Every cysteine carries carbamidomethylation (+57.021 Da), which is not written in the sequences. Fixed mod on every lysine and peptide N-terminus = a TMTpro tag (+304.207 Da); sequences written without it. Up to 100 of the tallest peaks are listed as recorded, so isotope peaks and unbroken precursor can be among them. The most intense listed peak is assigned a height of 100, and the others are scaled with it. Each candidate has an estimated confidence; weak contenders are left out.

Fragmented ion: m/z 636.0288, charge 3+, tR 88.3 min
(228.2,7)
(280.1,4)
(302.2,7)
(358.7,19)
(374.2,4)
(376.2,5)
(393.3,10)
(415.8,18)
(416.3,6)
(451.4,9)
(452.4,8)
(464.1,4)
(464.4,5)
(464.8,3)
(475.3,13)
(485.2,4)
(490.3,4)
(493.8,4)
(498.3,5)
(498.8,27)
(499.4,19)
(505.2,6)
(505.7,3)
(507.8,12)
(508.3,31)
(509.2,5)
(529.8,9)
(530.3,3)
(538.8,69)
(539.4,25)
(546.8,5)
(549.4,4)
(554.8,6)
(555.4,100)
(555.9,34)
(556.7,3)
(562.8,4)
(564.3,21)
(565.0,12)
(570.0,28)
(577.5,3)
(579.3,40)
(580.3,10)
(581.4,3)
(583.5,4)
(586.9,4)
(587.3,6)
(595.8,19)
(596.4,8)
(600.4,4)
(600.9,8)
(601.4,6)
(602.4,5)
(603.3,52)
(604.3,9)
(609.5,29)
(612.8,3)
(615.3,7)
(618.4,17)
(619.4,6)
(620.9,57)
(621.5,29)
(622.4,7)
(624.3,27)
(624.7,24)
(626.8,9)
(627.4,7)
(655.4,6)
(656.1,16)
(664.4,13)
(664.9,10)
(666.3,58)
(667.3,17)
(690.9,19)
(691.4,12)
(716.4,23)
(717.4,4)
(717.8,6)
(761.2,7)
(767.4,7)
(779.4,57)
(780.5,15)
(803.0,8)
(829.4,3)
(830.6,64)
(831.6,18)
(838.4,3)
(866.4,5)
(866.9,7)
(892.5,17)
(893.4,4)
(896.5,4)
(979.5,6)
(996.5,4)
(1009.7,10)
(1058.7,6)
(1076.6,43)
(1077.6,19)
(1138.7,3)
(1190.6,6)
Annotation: 393.3: y3 | 508.3: y4 | 579.3: y5 | 666.3: y6 | 779.4: y7 | 892.5: y8 | 979.5: y9 | 1076.6: y10 | 538.8: y10^2+ | 1190.6: y11 | 595.8: y11^2+ | 475.3: b2 | 603.3: b3 | 830.6: b5 | 507.8: b7^2+ | 564.3: b8^2+ | 620.9: b9^2+ | 664.4: b10^2+ | 228.2: y2-H2O | 529.8: y10-H2O^2+ | 498.8: b7-H2O^2+ | 555.4: b8-H2O^2+ | 716.4: b4 or y13^2+ | 509.2: y4 13C | 580.3: y5 13C | 604.3: b3 13C | 667.3: y6 13C | 780.5: y7 13C | 831.6: b5 13C | 893.4: y8 13C | 1077.6: y10 13C
Interpretation: AVQINPSILSADFAR
Reliability: high, 99%
Modifications: only the fixed ones; Chemical formula: C79[13C]7H141N21[15N]2O25; Intensity explained: 58%; Cleavages seen: 11 of 14; Protein: Ribulose-phosphate 3-epimerase (rpe, A0A291Q467); Location: 2-16; Observed mass: 1905.065 Da; Residues whose order the peaks leave open: A1-V2, F13-R15

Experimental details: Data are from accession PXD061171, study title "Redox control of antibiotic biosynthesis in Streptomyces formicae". Species: Streptomyces formicae. Experimental condition: material: whole-cell biomass; medium: SFM agar; time: 5 days growth. Digestion enzyme: trypsin. Fragment spectra were generated by CID and measured on Orbitrap Eclipse. Expect fragment mass errors of up to 0.5 m/z.